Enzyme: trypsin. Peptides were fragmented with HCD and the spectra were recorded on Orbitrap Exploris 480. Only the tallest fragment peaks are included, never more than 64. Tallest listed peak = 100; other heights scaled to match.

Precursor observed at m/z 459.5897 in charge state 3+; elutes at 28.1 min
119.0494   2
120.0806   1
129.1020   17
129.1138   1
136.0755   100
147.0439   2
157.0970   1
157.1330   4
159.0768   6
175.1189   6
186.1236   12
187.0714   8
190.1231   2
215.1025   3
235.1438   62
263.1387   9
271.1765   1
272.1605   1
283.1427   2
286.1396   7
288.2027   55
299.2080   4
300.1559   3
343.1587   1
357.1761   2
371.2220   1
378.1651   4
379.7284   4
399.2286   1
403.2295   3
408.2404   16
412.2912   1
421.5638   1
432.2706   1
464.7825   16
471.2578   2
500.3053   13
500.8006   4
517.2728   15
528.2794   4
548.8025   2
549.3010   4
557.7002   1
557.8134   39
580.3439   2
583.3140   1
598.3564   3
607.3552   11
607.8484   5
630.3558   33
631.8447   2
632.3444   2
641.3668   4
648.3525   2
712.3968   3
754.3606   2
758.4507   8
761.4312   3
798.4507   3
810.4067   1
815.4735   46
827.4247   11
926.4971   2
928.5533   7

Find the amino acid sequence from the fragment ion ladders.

With a charge of 3+, the precursor at m/z 459.5897 amounts to 1375.747 Da as a neutral molecule.

y ladder, read from the C-terminal end, beginning with water plus a proton (19.018):
y1 175.1189: +156.1011 = R
y2 288.2027: +113.0838 = L/I
y3 403.2295: +115.0268 = D
y4 517.2728: +114.0433 = N
y5 630.3558: +113.0830 = L/I
y6 758.4507: +128.0949 = K
y7 815.4735: +57.0228 = G
y8 928.5533: +113.0798 = L/I
Going from the last y ion to the whole peptide (MH+): 448.20 = a gap that this step does not resolve

b series from the N-terminal end, starting value H+ (1.007):
b2 263.1387: +262.1314 = a mass that would fit V + Y
b3 378.1651: +115.0264 = D

Between the cleavages of b 378.1651 and y 928.5533, by the precursor mass: 71.04 = A

So far the sequence reads [262.1314 Da]DALGKLNDLR, with masses in place of the unread parts. L is written for L/I.

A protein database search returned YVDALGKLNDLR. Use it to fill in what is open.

The gap of 262.1314 is YV, calculated 262.132.
Peptide mass: 1375.746 Da (calculated).

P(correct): 99%
Ion assignments: 129.1138 [imm. R]; 136.0755 [imm. Y]; 159.0768 [int(DA-CO)]; 175.1189 [y1]; 186.1236 [int(GK)]; 187.0714 [int(DA)]; 215.1025 [int(VD)]; 235.1438 [a2]; 263.1387 [b2]; 271.1765 [y2-NH3]; 286.1396 [int(VDA)]; 288.2027 [y2]; 299.2080 [int(LGK)]; 300.1559 [int(DAL)]; 343.1587 [int(LND)]; 357.1761 [int(DALG)]; 378.1651 [b3]; 379.7284 [y6++]; 403.2295 [y3]; 408.2404 [y7++]; 412.2912 [int(LGKL)]; 464.7825 [y8++]; 471.2578 [int(KLND)]; 500.3053 [y9++]; 517.2728 [y4]; 549.3010 [y10-NH3++]; 557.8134 [y10++]; 630.3558 [y5]; 758.4507 [y6]; 798.4507 [y7-NH3]; 815.4735 [y7]; 928.5533 [y8]